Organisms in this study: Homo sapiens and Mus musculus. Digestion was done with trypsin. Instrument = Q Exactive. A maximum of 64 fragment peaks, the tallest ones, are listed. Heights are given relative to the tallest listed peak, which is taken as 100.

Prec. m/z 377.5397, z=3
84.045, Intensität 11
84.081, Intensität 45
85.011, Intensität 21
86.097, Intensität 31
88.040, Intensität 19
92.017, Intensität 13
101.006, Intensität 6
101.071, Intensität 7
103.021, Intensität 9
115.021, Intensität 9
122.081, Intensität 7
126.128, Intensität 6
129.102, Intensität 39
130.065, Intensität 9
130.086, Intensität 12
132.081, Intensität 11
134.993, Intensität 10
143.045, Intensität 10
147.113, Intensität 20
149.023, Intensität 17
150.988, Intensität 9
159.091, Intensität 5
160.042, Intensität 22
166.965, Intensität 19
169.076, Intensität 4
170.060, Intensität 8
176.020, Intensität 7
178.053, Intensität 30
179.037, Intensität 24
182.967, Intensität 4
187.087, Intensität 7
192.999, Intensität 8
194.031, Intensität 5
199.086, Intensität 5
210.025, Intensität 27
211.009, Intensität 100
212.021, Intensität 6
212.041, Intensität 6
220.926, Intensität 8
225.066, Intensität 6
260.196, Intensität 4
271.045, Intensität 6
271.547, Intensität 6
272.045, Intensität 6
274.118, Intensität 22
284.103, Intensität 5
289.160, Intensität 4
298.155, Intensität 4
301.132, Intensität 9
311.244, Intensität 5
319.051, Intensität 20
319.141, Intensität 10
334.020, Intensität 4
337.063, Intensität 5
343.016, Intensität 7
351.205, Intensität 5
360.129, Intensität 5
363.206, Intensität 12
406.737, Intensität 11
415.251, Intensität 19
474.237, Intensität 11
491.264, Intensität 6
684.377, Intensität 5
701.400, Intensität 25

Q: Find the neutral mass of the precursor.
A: From (m/z − 1.00728) × 3 we get 1129.597 Da.

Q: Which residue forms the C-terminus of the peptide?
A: It is lysine (K).

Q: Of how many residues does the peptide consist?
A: Peptide length = 9 residues.

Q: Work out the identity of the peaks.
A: 84.081 (K-NH3 immonium) | 129.102 (y1-H2O) | 86.097 (L/I immonium) | 701.400 (y6) | 274.118 (a2) | 147.113 (y1) | 88.040 (a1) | 415.251 (y7++) | 363.206 (y3) | 130.086 (y1-NH3) | 406.737 (y7-NH3++) | 474.237 (y4-NH3) | 84.045 (Q-NH3 immonium) | 101.071 (Q immonium) | 491.264 (y4) | 351.205 (y6++) | 159.091 (W immonium) | 284.103 (b2-H2O) | 684.377 (y6-NH3) | 260.196 (y2)

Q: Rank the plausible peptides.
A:
1. DWKPLQCLK (almost certain)

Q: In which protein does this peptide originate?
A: Clustered mitochondria protein homolog (CLUH, O75153, Homo sapiens), residues 208 to 216 (shared; other genes: 1).

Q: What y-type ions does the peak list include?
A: y1, y2, y3, y4, y6 and y7.